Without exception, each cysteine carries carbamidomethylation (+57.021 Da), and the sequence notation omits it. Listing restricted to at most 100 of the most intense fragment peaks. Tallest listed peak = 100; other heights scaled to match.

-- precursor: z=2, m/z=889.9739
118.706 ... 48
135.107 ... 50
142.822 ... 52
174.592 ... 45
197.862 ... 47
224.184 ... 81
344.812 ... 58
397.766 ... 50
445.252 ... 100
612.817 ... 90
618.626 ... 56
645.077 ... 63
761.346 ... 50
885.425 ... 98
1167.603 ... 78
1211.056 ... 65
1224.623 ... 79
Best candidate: GEVVAVGPGKPLDN[+0.9840]GNVR [uncertain, 60%]
Measured neutral mass: 1777.933 Da
Peaks accounted for: y4 445.25; y8 885.43; y11 1167.60; y12 1224.62; y12(2+) 612.82

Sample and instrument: The protein sample was treated with trypsin for digestion. Acquisition: HCD on Q Exactive.